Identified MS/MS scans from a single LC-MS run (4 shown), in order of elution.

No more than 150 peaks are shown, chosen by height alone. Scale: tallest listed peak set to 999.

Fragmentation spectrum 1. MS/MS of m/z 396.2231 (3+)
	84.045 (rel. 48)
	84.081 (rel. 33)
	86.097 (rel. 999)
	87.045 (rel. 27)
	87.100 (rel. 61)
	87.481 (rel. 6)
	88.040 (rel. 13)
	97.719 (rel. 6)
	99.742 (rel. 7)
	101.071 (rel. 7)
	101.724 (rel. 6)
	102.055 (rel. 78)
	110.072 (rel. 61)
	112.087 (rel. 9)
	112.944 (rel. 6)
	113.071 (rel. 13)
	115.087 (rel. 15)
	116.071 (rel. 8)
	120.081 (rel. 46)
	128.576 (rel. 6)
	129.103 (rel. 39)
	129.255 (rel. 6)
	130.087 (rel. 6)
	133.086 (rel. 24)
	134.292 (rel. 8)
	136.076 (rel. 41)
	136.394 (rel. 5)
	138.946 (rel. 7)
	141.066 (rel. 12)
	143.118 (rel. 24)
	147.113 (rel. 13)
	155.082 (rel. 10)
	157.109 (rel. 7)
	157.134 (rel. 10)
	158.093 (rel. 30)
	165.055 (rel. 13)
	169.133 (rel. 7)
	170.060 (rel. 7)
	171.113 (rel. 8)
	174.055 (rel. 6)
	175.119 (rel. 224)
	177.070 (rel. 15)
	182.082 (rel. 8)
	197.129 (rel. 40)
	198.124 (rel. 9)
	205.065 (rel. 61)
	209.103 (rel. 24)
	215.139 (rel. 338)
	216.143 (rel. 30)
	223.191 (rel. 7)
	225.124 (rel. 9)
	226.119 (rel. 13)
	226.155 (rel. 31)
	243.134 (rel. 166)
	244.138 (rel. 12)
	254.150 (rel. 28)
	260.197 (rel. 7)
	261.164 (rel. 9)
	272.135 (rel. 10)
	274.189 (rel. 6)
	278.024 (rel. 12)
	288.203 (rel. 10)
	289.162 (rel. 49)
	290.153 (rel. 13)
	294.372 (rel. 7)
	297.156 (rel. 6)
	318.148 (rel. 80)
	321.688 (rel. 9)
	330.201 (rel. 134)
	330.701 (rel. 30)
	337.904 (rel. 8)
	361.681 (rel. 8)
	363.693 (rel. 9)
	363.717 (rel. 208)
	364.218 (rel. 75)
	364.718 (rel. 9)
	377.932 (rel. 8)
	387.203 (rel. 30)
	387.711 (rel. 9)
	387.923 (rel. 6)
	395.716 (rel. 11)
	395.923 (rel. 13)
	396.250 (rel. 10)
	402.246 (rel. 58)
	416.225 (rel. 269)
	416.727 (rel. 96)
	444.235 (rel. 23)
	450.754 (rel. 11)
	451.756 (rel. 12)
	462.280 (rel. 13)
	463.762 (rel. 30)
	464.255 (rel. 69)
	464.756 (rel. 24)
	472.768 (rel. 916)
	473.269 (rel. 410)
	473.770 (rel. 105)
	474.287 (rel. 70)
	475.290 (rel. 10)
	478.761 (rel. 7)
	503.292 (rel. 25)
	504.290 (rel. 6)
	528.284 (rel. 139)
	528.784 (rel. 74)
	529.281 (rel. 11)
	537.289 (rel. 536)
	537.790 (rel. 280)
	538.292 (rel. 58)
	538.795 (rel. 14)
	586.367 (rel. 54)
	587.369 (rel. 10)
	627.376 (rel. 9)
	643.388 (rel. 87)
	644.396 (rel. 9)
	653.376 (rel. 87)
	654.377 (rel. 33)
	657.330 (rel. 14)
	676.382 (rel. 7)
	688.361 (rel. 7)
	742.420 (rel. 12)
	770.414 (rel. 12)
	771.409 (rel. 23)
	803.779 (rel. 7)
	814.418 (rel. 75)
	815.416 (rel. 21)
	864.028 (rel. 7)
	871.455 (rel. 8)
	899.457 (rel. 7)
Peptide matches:
- LEIGDRNTIR 99%
Elemental formula: C49H87N17O17 | Theoretical neutral mass: 1185.6466 Da | Matched intensity: 74% | Residues the ladder does not order: N7-T8
Explained peaks: E-H2O immonium at 84.05, L/I immonium at 86.10, L/I immonium isotope at 87.10, D immonium at 88.04, E immonium at 102.06, R-NH3 immonium at 112.09, int IG-CO at 143.12, y1-H2O at 157.11, y1-NH3 at 158.09, int IG at 171.11, y1 at 175.12, a2 at 215.14, a2 isotope at 216.14, b2-H2O at 225.12, b2 at 243.13, b2 isotope at 244.14, int DR at 272.14, y2 at 288.20, y5-NH3 2+ at 321.69, y5 2+ at 330.20, y5 2+ isotope at 330.70, y6 2+ at 387.71, y7 2+ at 416.23, y7 2+ isotope at 416.73, y8-H2O 2+ at 463.76, y8-NH3 2+ at 464.26, y8-NH3 2+ isotope at 464.76, y8 2+ at 472.77, y8 2+ isotope at 473.27, y8 2+ 2nd isotope at 473.77, y4 at 503.29, y9-H2O 2+ at 528.28, y9-H2O 2+ isotope at 528.78, y9-H2O 2+ 2nd isotope at 529.28, y9 2+ at 537.29, y9 2+ isotope at 537.79, y9 2+ 2nd isotope at 538.29, y9 2+ 3rd isotope at 538.80, y7-NH3 at 814.42, y7-NH3 isotope at 815.42, b8 at 899.46

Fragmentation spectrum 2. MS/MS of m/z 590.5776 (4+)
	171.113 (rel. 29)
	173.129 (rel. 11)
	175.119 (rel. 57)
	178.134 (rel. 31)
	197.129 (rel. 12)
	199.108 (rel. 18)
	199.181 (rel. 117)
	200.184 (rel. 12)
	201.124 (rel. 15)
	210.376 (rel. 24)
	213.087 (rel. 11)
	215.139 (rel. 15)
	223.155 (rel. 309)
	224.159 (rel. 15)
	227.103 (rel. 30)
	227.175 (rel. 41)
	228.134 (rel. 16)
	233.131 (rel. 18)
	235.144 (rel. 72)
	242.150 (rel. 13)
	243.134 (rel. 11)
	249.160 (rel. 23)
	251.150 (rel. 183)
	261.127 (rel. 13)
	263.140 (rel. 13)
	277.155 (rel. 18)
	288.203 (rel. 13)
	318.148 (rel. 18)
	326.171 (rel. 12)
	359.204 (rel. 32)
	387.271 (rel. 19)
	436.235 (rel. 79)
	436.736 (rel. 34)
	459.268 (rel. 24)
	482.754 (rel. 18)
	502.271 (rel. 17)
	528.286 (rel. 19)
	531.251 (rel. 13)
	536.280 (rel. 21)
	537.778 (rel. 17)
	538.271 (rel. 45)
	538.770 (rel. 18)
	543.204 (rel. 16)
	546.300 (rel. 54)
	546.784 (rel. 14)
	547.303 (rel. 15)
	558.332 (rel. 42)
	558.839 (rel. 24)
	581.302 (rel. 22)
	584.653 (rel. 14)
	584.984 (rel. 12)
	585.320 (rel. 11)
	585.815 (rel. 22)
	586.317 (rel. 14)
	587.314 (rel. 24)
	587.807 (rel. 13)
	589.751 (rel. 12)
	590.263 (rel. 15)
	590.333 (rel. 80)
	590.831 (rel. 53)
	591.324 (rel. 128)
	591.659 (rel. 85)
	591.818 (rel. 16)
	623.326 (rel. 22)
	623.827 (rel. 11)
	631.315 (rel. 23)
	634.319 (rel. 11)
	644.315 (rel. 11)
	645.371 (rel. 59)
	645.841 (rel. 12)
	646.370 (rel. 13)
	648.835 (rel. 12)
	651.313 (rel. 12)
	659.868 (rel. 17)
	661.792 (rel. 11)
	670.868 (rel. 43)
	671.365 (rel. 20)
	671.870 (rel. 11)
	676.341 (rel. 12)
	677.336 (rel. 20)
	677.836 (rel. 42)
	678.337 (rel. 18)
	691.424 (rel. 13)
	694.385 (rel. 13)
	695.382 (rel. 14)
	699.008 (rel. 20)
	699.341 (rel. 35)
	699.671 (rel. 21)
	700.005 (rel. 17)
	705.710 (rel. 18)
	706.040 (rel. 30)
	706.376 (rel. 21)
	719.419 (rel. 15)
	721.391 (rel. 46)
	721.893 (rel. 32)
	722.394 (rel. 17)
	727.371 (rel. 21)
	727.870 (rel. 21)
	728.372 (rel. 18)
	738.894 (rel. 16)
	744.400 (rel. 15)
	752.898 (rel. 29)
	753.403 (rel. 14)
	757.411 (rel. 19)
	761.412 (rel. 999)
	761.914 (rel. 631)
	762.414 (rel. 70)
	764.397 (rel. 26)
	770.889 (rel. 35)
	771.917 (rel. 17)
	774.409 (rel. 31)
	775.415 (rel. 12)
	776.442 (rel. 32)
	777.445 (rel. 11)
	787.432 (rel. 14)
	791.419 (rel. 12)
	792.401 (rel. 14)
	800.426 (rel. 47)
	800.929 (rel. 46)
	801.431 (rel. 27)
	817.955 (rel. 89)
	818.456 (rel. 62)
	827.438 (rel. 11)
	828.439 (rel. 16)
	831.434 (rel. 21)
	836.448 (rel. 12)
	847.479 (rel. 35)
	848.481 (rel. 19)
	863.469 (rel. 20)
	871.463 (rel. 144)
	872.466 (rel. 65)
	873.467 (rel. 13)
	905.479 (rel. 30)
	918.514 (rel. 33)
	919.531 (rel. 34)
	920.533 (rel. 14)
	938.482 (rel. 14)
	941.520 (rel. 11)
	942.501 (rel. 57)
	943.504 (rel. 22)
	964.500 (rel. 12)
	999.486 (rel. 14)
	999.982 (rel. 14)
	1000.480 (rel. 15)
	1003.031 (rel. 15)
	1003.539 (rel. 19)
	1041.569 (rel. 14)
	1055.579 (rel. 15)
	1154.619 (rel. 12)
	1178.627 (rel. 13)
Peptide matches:
- LLQSGFTVHVVHVAPEVSGQVR 99%
Elemental formula: C106H171N31O30 | Theoretical neutral mass: 2358.2808 Da | Matched intensity: 17% | Residues the ladder does not order: S4-V8, H9-V11, G19-V21
Explained peaks: y1 at 175.12, a2 at 199.18, a2 isotope at 200.18, b2 at 227.18, y8 2+ at 436.24, y8 2+ isotope at 436.74, y4 at 459.27, y5-H2O at 528.29, y5 at 546.30, y5 isotope at 547.30, y11-NH3 2+ at 581.30, y6 at 645.37, y6 isotope at 646.37, b12 2+ at 659.87, y14 2+ at 757.41, y7 at 774.41, y7 isotope at 775.42, y8 at 871.46, y8 isotope at 872.47, y8 2nd isotope at 873.47, y9 at 942.50, y9 isotope at 943.50, y19 2+ at 1003.03, y19 2+ isotope at 1003.54, y10 at 1041.57, y11 at 1178.63

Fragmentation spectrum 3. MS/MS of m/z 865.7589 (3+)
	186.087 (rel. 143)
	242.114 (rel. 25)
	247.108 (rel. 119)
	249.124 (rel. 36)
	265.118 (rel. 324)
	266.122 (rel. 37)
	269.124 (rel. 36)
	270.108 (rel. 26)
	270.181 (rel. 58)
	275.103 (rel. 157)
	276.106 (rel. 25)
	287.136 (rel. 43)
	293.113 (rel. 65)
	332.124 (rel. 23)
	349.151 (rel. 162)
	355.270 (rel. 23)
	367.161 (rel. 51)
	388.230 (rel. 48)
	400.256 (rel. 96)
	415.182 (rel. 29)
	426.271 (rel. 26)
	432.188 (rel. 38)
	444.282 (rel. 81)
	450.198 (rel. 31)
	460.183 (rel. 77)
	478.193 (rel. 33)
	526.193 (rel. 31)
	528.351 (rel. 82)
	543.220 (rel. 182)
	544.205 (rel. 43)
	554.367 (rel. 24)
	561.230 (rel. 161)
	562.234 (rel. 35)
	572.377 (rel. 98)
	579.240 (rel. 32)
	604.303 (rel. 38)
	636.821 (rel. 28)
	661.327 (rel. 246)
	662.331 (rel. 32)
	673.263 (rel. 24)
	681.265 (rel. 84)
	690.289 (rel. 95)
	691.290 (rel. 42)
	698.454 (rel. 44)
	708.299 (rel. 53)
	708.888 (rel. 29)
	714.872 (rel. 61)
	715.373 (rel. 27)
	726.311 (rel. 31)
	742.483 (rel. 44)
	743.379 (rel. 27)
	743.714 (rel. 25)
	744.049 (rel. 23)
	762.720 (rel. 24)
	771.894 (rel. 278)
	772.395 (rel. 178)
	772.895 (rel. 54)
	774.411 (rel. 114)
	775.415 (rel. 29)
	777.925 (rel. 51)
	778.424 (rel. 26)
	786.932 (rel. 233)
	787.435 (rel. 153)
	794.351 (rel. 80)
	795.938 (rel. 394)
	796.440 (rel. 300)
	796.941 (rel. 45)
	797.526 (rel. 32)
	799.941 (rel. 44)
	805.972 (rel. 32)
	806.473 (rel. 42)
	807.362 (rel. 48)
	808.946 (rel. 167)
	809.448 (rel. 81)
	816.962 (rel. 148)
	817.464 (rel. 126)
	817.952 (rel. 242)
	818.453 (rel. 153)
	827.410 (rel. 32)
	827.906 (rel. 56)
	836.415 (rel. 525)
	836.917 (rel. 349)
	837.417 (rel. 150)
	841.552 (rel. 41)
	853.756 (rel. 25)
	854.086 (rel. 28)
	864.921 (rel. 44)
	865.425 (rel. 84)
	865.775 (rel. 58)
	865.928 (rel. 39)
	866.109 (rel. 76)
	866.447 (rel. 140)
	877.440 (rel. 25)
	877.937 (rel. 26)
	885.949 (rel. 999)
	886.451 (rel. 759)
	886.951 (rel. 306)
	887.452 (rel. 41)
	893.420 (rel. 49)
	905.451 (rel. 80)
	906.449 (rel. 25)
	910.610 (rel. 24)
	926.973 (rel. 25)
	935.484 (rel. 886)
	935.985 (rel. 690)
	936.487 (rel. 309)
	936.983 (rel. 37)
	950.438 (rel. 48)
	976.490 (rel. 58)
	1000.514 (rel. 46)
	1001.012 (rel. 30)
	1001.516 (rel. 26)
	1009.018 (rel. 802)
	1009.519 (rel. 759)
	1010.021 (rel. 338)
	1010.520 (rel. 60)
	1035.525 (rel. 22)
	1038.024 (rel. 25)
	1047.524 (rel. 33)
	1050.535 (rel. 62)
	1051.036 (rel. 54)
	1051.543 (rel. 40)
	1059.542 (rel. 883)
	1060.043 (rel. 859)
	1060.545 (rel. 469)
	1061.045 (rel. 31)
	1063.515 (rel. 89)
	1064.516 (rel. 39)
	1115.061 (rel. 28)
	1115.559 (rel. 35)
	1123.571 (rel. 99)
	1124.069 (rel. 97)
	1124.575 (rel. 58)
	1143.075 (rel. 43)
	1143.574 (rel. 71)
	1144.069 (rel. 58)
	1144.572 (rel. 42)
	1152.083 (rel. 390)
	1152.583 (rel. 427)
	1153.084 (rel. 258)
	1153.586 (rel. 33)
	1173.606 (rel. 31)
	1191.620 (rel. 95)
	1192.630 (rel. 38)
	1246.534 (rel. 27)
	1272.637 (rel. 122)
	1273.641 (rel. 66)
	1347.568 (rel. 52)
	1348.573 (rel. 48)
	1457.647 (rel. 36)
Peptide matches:
- EYGQTFVVENRPGAAAMIGSEAAAR 99%
Elemental formula: C111H175N33O37S | Theoretical neutral mass: 2594.2547 Da | Matched intensity: 74% | Residues the ladder does not order: E1-Y2, P12-A14, S20-E21, A22-R25
Explained peaks: int GQ at 186.09, int TF at 249.12, a2 at 265.12, a2 isotope at 266.12, int GQT-H2O at 269.12, b2-H2O at 275.10, b2-H2O isotope at 276.11, int GQT at 287.14, b2 at 293.11, b3-H2O at 332.12, int YGQ at 349.15, y4 at 388.23, a4 at 450.20, b4-H2O at 460.18, b4 at 478.19, b5-H2O at 561.23, b5-H2O isotope at 562.23, b5 at 579.24, y6 at 604.30, y14 2+ at 636.82, y7 at 661.33, y7 isotope at 662.33, b6-H2O at 708.30, y15 2+ at 714.87, y15 2+ isotope at 715.37, b6 at 726.31, y16 2+ at 771.89, y16 2+ isotope at 772.40, y16 2+ 2nd isotope at 772.90, y8 at 774.41, y8 isotope at 775.42, b7-H2O at 807.36, y17-H2O 2+ at 827.41, y17-NH3 2+ at 827.91, y17 2+ at 836.42, y17 2+ isotope at 836.92, y17 2+ 2nd isotope at 837.42, y18-NH3 2+ at 877.44, y18-NH3 2+ isotope at 877.94, y18 2+ at 885.95, y18 2+ isotope at 886.45, y18 2+ 2nd isotope at 886.95, y18 2+ 3rd isotope at 887.45, y9 at 905.45, y9 isotope at 906.45, y19-NH3 2+ at 926.97, y19 2+ at 935.48, y19 2+ isotope at 935.99, y19 2+ 2nd isotope at 936.49, y19 2+ 3rd isotope at 936.98, y10 at 976.49, y20-NH3 2+ at 1000.51, y20-NH3 2+ isotope at 1001.01, y20-NH3 2+ 2nd isotope at 1001.52, y20 2+ at 1009.02, y20 2+ isotope at 1009.52, y20 2+ 2nd isotope at 1010.02, y20 2+ 3rd isotope at 1010.52, y11 at 1047.52, y21-H2O 2+ at 1050.54, y21-H2O 2+ isotope at 1051.04, y21-H2O 2+ 2nd isotope at 1051.54, y21 2+ at 1059.54, y21 2+ isotope at 1060.04, y21 2+ 2nd isotope at 1060.55, y21 2+ 3rd isotope at 1061.05, y22-NH3 2+ at 1115.06, y22-NH3 2+ isotope at 1115.56, y22 2+ at 1123.57, y22 2+ isotope at 1124.07, y22 2+ 2nd isotope at 1124.58, y23-H2O 2+ at 1143.08, y23-NH3 2+ at 1143.57, y23-NH3 2+ isotope at 1144.07, y23-NH3 2+ 2nd isotope at 1144.57, y23 2+ at 1152.08, y23 2+ isotope at 1152.58, y23 2+ 2nd isotope at 1153.08, y23 2+ 3rd isotope at 1153.59, y14 at 1272.64, y14 isotope at 1273.64

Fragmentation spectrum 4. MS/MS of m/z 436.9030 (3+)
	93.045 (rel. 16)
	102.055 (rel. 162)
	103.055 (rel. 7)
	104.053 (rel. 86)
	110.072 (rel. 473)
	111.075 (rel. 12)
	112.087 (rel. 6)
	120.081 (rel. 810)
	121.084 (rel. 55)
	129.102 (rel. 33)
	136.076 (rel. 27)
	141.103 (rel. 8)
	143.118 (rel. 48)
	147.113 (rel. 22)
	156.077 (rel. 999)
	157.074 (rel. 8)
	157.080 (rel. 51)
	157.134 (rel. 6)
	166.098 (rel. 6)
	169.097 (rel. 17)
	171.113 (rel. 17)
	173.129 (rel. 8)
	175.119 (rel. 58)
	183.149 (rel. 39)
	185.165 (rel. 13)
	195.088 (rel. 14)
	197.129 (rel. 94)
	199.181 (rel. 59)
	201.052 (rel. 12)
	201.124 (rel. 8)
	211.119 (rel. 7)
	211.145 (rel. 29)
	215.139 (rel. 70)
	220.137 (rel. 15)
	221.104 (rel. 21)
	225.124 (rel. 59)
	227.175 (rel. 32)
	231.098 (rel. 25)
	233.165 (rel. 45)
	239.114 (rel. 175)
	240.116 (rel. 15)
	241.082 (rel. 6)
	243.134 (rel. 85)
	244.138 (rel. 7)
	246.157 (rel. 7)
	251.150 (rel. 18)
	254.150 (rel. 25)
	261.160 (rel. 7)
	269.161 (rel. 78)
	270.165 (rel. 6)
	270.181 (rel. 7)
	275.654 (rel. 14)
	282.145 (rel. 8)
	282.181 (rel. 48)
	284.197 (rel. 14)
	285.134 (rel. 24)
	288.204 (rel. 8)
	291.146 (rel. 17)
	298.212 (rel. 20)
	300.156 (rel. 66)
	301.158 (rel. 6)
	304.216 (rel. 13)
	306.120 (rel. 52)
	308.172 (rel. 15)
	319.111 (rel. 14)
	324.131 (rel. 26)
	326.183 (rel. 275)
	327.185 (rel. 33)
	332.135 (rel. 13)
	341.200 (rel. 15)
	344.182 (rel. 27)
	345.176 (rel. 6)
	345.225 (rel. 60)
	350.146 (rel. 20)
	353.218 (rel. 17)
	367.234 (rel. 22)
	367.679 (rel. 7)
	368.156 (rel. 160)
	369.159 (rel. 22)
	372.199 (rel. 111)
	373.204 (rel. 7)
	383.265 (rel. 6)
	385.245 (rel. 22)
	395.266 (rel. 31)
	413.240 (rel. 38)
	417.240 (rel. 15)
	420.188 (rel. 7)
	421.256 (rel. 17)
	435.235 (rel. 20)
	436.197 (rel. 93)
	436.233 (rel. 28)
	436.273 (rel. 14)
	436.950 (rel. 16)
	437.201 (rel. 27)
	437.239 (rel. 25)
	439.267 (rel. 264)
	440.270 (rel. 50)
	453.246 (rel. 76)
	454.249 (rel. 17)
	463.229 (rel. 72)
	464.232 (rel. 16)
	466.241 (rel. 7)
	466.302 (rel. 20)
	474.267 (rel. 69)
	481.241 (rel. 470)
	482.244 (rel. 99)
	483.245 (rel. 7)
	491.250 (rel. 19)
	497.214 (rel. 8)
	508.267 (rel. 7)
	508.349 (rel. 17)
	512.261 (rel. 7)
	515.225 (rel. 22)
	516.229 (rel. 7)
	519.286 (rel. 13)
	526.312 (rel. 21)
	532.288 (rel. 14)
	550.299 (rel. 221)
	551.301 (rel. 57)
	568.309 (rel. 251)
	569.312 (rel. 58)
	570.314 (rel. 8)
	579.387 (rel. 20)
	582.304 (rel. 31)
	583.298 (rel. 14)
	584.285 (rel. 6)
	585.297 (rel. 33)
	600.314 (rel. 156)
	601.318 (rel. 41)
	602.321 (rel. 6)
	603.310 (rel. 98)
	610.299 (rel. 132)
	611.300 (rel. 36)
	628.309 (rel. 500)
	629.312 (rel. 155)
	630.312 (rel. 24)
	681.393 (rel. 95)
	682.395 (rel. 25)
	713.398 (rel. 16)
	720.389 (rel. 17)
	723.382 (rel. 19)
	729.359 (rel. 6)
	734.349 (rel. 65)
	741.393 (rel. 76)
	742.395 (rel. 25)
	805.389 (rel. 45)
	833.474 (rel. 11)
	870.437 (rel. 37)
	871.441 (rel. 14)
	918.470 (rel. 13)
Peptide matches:
- HTELFIELGIH 99%
Elemental formula: C61H93N15O17 | Theoretical neutral mass: 1307.6874 Da | Matched intensity: 78% | Residues the ladder does not order: H1-T2
Explained peaks: E immonium at 102.06, H immonium at 110.07, H immonium isotope at 111.08, F immonium at 120.08, F immonium isotope at 121.08, int LG-CO at 143.12, y1 at 156.08, y1 isotope at 157.08, int LG at 171.11, a2 at 211.12, int EL-CO at 215.14, y4 2+ at 220.14, b2-H2O at 221.10, int EL-H2O at 225.12, int TE at 231.10, int LF-CO at 233.17, b2 at 239.11, b2 isotope at 240.12, int EL at 243.13, int EL isotope at 244.14, y2-H2O at 251.15, int LF at 261.16, y2 at 269.16, y2 isotope at 270.17, y5-H2O 2+ at 275.65, int ELG-H2O at 282.15, int LGI at 284.20, int ELG at 300.16, int ELG isotope at 301.16, y3-H2O at 308.17, y3 at 326.18, y3 isotope at 327.19, y6 2+ at 341.20, int TEL at 344.18, b3-H2O at 350.15, b3 at 368.16, b3 isotope at 369.16, int IELG at 413.24, y4-H2O at 421.26, y4 at 439.27, y4 isotope at 440.27, a4 at 453.25, a4 isotope at 454.25, b4-H2O at 463.23, b4-H2O isotope at 464.23, b4 at 481.24, b4 isotope at 482.24, b4 2nd isotope at 483.25, int TELF at 491.25, y5-H2O at 550.30, y5-H2O isotope at 551.30, y5 at 568.31, y5 isotope at 569.31, y5 2nd isotope at 570.31, a5 at 600.31, a5 isotope at 601.32, a5 2nd isotope at 602.32, b5-H2O at 610.30, b5-H2O isotope at 611.30, b5 at 628.31, b5 isotope at 629.31, b5 2nd isotope at 630.31, y6 at 681.39, y6 isotope at 682.40, a6 at 713.40, b6-H2O at 723.38, b6 at 741.39, b6 isotope at 742.40, b7 at 870.44, b7 isotope at 871.44

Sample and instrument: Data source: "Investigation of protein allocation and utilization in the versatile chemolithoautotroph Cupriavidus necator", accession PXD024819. The sample was taken from Cupriavidus necator H16. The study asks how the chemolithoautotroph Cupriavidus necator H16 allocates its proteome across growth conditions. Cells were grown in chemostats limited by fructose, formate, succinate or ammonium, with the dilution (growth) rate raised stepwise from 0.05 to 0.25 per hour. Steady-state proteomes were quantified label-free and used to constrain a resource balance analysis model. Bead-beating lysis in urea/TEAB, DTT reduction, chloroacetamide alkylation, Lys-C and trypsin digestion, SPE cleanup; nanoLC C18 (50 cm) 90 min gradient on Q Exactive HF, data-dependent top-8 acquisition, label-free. Recorded for this sample: strain: H16 (DSM 428); genome: GCA_000009285.2; material: whole cells; setting: chemostat steady state; medium: minimal medium, ammonium limitation (fructose carbon source); dilution rate: 0.25 per hour. Cleavage enzyme: trypsin. MS instrument: Q Exactive HF | fragmentation: HCD.